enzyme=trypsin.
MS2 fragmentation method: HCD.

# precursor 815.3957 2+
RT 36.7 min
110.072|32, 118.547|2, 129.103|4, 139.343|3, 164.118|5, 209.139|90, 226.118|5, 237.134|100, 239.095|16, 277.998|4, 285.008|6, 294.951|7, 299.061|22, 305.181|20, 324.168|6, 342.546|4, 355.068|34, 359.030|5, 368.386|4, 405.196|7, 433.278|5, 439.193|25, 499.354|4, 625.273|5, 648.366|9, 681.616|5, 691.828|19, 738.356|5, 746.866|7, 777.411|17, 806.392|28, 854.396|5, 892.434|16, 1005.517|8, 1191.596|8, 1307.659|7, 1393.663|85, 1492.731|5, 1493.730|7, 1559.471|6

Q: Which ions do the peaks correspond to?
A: 305.181 is y3 | 433.278 is y4 | 648.366 is y6 | 777.411 is y7 | 892.434 is y8 | 1005.517 is y9 | 1191.596 is y10 | 1393.663 is y12 | 1492.731 is y13 | 746.866 is y13²⁺ | 237.134 is b2 | 324.168 is b3 | 439.193 is b4 | 625.273 is b5 | 738.356 is b6 | 691.828 is b12²⁺ | 129.103 is y1-H2O | 209.139 is a2 | 806.392 is prec-H2O²⁺ | 110.072 is immonium H | 1493.730 is y13 isotope

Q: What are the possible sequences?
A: HVSDWLDETNKGTK
Chance of being right: 0.99
Alternatives: none

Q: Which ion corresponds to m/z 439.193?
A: m/z 439.193 is identified as b4, representing the first 4 residues (HVSD), charge 1+.

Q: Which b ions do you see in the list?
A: b2, b3, b4, b5, b6 and b12.

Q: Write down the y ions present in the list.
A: y3, y4, y6, y7, y8, y9, y10, y12 and y13.